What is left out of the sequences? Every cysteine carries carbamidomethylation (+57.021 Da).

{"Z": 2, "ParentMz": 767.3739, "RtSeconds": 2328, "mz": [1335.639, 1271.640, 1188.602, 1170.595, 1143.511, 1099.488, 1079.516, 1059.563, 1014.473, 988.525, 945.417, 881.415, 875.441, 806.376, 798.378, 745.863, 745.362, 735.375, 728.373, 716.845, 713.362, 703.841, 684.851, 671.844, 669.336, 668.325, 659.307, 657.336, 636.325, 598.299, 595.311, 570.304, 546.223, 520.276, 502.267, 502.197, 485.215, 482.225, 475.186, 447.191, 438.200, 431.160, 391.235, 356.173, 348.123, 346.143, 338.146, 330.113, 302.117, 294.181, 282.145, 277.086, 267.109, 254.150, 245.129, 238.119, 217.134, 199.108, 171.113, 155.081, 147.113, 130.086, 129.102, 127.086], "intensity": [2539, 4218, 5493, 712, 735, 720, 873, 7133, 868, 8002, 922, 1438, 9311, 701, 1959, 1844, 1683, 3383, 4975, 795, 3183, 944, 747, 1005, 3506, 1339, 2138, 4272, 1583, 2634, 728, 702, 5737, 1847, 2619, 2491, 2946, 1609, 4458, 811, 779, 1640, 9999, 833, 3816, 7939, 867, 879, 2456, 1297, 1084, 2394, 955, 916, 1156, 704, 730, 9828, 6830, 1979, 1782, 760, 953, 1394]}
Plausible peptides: {"[Delta:H(2)C(2)]-TAM[Oxidation]EALFAHEPFK": "90%"}
PTMs: an acetaldehyde adduct on the N-terminus and oxidation on M3 | Calculated monoisotopic mass: 1532.7334 Da | Precursor error: -0.1 ppm | Stretches of unproven order: none
Peak annotations:
147.11,y1
294.18,y2
391.24,y3
520.28,y4
657.34,y5
728.37,y6
875.44,y7
988.53,y8
1059.56,y9
1188.60,y10
1335.64,y11
668.33,y11 2+
703.84,y12 2+
199.11,b2
346.14,b3
475.19,b4
546.22,b5
659.31,b6
806.38,b7
1014.47,b9
1143.51,b10
129.10,y1-H2O
130.09,y1-NH3
502.27,y4-H2O
356.17,y6-NH3 2+
1170.60,y10-H2O
1271.64,y11-CH4SO
636.33,y11-CH4SO 2+
671.84,y12-CH4SO 2+
282.15,b3-CH4SO
482.23,b5-CH4SO
595.31,b6-CH4SO
1079.52,b10-CH4SO
171.11,a2
447.19,a4
735.38,prec-CH4SO 2+
217.13,int PF-CO
245.13,int PF
267.11,int HE
277.09,int M[Oxidation]E
330.11,int AM[Oxidation]E-H2O
338.15,int AHE
348.12,int AM[Oxidation]E
485.22,int FAHE

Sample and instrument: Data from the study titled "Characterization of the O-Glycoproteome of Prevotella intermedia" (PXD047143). Source organism: Prevotella intermedia ATCC 25611 = DSM 20706. The sample: strain: ATCC 25611. The proteins underwent trypsin digestion. MS/MS acquired on Orbitrap Fusion Lumos.